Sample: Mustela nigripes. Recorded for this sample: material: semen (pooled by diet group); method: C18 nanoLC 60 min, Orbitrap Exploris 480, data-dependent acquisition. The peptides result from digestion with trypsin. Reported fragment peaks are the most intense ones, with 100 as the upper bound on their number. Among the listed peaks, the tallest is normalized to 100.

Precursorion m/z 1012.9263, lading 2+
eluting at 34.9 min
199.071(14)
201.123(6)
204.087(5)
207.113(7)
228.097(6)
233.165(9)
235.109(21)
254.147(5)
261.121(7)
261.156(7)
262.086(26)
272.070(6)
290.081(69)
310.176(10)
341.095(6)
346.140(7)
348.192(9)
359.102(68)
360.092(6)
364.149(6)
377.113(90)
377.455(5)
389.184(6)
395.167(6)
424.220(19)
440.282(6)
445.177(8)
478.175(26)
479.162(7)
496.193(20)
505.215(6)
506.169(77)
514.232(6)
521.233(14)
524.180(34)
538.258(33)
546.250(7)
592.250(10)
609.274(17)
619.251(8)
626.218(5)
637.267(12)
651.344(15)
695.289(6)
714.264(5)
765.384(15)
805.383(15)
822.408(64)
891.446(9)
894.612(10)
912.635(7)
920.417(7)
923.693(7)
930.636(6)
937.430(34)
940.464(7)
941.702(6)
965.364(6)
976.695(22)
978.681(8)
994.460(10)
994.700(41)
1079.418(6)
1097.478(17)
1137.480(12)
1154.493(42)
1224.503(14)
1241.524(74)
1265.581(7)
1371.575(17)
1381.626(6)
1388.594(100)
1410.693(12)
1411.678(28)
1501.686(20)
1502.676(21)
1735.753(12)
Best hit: C[+57.0215]ESFIFSGC[+57.0215]N[+0.9840]GNLNNYK, probability 99%
PTMs: carbamidomethylation on C1, carbamidomethylation on C9 and deamidation on N10; Molecular formula: C86H125N23O30S2; Theoretical neutral mass: 2023.8404 Da; Precursor mass error: -1.2 ppm; Intensity explained: 70%; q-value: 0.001; From protein: Kunitz-type protease inhibitor 4 (SPINT4, A0A8U0MLH5); Order taken from the database: C1-E2, Y16-K17
Fragment assignments:
- internal SF-CO, 207.113
- internal SF, 235.109
- a2, 262.086
- b2-H2O, 272.070
- b2, 290.081
- y2, 310.176
- internal ESF-H2O, 346.140
- internal SFI, 348.192
- b3-H2O, 359.102
- internal ESF, 364.149
- b3, 377.113
- y3, 424.220
- b4-H2O, 506.169
- y4-NH3, 521.233
- b4, 524.180
- y4, 538.258
- a5, 609.274
- b5-H2O, 619.251
- b5, 637.267
- y5, 651.344
- y6, 765.384
- y7-NH3, 805.383
- y7, 822.408
- y8-NH3, 920.417
- y8, 937.430
- y9, 1097.478
- y10-NH3, 1137.480
- y10, 1154.493
- y11-NH3, 1224.503
- y11, 1241.524
- y12-NH3, 1371.575
- y12, 1388.594
- y13, 1501.686
- y15, 1735.753